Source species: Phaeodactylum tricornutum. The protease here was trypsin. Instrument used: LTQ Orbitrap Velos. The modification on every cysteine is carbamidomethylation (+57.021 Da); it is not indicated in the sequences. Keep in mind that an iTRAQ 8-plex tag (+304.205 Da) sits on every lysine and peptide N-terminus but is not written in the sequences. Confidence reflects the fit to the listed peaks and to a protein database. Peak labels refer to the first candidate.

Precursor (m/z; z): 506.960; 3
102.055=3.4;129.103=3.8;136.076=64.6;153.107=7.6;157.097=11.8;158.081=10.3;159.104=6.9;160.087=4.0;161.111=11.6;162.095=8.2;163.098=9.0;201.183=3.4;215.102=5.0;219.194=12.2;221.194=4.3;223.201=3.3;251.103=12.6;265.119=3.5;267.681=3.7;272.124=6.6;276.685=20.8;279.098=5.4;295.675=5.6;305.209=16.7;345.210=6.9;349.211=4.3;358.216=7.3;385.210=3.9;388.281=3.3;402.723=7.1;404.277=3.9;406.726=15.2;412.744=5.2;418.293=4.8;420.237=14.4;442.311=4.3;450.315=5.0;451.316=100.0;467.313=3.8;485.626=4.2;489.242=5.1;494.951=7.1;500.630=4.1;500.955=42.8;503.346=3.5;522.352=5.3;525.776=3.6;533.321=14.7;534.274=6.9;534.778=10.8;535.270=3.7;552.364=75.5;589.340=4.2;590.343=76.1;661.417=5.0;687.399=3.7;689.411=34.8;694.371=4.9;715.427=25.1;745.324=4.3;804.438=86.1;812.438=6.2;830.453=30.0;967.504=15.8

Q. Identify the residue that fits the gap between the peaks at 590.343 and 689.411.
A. Taking the difference yields 99.068, in agreement with valine (V), residue mass 99.068.

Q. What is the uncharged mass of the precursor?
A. The calculation (m/z − 1.00728) × 3 returns 1517.858 Da.

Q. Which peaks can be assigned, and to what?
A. internal GV-CO 129.103, Imm-Y 136.076, internal GV 157.097, internal VD 215.102, internal DY-CO 251.103, internal YT 265.119, y2-H2O^2 267.681, internal GVD 272.124, y2^2 276.685, internal DY 279.098, cleaved tag 305.209, y3-H2O^2 349.211, y3^2 358.216, internal LGVD 385.210, y4-H2O^2 406.726, b1 420.237, y1 451.316, p-H2O^3 500.955, b2 533.321, y2 552.364, b3 590.343, a4 661.417, b4 689.411, y3 715.427, b5 804.438, y4-H2O 812.438, y4 830.453, b6 967.504

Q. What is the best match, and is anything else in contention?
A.
1) DLGVDYTK: very strong, 99%